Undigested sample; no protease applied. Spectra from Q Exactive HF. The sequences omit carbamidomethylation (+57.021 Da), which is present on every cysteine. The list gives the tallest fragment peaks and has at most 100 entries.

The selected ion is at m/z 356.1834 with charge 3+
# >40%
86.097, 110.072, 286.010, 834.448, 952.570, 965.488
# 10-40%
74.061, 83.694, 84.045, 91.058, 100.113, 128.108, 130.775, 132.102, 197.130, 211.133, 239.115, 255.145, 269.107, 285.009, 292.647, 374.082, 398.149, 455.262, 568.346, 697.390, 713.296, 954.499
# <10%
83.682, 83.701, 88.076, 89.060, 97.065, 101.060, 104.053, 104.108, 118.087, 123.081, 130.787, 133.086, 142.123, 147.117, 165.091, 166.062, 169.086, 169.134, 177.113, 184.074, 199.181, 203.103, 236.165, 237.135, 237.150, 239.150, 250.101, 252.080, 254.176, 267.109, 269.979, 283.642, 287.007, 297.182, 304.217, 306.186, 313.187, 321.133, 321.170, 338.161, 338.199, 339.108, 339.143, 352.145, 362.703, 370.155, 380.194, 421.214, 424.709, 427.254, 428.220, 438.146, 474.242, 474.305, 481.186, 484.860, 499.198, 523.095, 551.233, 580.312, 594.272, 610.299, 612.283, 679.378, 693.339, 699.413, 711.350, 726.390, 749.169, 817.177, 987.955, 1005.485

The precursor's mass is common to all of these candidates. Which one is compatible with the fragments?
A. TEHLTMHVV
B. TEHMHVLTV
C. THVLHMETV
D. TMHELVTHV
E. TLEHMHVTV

Answer: D

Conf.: 0.99
Ion assignments: a_1 at 74.061, imm. E-H2O at 84.045, imm. L/I at 86.097, imm. M at 104.053, imm. H at 110.072, y_1 at 118.087, y_2-H2O at 237.135, b_4^2+ at 250.101, y_2 at 255.145, b_3-H2O at 352.145, b_3 at 370.155, internal HEL at 380.194, internal MHE at 398.149, y_4 at 455.262, y_8-H2O^2+ at 474.242, b_4-H2O at 481.186, b_4 at 499.198, y_5 at 568.346, b_5-H2O at 594.272, b_5 at 612.283, y_6-H2O at 679.378, b_6-H2O at 693.339, y_6 at 697.390, b_6 at 711.350, y_7 at 834.448, y_8 at 965.488